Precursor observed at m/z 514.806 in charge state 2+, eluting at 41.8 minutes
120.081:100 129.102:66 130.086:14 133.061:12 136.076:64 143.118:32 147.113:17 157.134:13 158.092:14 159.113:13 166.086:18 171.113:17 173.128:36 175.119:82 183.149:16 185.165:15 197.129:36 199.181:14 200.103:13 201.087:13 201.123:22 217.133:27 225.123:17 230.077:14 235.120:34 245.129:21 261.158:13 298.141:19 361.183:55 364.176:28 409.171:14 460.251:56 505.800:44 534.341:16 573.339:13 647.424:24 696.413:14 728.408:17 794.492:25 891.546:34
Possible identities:
1) HPFIFLVR (firm)
Intensity explained: 36%
Source protein: Serpin H1 (Serpinh1, P19324)
Position in protein: 385-392
Organism: Mus musculus
Order not fixed by the main ion series: F5-V7
Peak assignments: 175.119 (y1); 534.341 (y4); 647.424 (y5); 794.492 (y6); 891.546 (y7); 235.120 (b2); 158.092 (y1-NH3); 364.176 (b3-H2O); 505.800 (parent-H2O^2); 120.081 (imm(F))

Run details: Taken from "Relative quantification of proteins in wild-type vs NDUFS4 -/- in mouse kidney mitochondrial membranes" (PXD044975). The sample was prepared from Mus musculus. Kidney mitochondrial membranes (20 µg) digested with trypsin in 0.5% deoxycholate for 48 h; deoxycholate removed by ethyl acetate extraction; nano C18 reverse-phase LC, 84 min gradient; Q Exactive Plus, HCD top-10 DDA, label-free. The sample: material: kidney mitochondrial membranes; genotype: Ndufs4 knockout (-/-); health: Leigh syndrome model; time: age 4-5 weeks. Protein cleavage by trypsin. Peptides were fragmented with HCD.